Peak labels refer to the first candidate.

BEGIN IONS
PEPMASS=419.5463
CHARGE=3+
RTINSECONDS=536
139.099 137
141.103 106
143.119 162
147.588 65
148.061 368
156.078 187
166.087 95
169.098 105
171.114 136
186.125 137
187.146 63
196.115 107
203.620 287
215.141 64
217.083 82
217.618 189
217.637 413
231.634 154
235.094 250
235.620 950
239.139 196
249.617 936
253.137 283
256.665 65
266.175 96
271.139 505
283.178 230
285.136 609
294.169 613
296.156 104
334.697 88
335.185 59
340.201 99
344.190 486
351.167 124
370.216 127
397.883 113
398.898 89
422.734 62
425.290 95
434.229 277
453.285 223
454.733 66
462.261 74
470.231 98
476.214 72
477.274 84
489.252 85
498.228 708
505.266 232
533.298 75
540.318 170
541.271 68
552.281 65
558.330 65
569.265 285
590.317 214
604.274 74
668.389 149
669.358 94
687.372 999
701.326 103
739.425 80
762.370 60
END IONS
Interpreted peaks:
| m/z | ion |
|---|---|
| 166.087 | y1 +F |
| 552.281 | y5 |
| 294.169 | b2 +RH |
| 147.588 | b2(2+) |
| 196.115 | b3(2+) +P |
| 462.261 | b4 +A |
| 231.634 | b4(2+) |
| 296.156 | b5(2+) +E |
| 762.370 | b7 +NG |
| 489.252 | b9(2+) +KS |
| 266.175 | a2 |
Interpretation: RHPAENGKSNF 0.90
Modified residues: none
Chemical formula: C53H81N19O17
Precursor mass error: +9.0 ppm
Explained intensity: 11%
Bonds covered: 8 of 10
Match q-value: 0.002
Source protein: Beta-2-microglobulin (B2M, P61769)
Residues: 32-42
Organism: Homo sapiens
Observed mass: 1255.617 Da
Residues whose order the peaks leave open: R1-H2, K8-S9

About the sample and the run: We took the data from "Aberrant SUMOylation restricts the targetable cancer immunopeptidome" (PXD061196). The sample material stems from Homo sapiens. The sample: strain: Karpas-1106P; material: cells (cell line); health: primary mediastinal large B-cell lymphoma; extract: HLA class-I bound peptides (W6/32 immunopurification). There was no protease digestion in this experiment. Instrument: Q Exactive, HCD.